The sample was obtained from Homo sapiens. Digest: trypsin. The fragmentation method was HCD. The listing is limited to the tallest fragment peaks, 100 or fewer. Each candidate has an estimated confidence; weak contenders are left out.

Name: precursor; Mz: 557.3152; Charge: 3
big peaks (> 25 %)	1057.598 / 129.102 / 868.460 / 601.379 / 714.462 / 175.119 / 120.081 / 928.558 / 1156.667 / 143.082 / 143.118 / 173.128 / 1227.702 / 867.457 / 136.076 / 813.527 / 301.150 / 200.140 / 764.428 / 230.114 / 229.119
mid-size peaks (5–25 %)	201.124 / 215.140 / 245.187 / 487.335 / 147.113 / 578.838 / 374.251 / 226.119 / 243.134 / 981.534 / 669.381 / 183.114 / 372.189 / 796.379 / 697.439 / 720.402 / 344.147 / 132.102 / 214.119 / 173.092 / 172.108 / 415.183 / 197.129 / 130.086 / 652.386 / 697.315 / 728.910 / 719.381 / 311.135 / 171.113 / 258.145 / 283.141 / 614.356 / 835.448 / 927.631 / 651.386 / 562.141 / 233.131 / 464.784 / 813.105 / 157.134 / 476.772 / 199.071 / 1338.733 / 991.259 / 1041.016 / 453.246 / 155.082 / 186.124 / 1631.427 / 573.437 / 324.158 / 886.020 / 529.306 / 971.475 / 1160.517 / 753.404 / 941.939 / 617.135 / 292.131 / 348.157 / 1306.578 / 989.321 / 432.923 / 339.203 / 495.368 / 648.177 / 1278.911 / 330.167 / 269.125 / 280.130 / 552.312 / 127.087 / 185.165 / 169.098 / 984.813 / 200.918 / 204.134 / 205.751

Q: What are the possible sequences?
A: [Carbamyl]-VATQAVEDVLNIAKR (confidence 99%)

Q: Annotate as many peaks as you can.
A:
143.082  b1
175.119  y1
186.124  a2
214.119  b2
283.141  int. ATQ-H2O
301.150  int. ATQ
344.147  int. VED
372.189  int. ATQA
374.251  y3
415.183  int. AVED
464.784  y8^2
487.335  y4
529.306  y9^2
578.838  y10^2
601.379  y5
614.356  y11^2
669.381  y12-H2O^2
697.439  y6-NH3
714.462  y6
720.402  y13-NH3^2
728.910  y13^2
764.428  y14^2
813.527  y7
928.558  y8
1057.598  y9
1156.667  y10
1227.702  y11
1338.733  y12-NH3

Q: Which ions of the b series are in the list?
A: b1 and b2.

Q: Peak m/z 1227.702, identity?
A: m/z 1227.702 = y11; the last 11 residues (AVEDVLNIAKR), charge 1+.

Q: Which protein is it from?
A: NAD kinase 2, mitochondrial (NADK2, Q4G0N4), residues 326 to 340.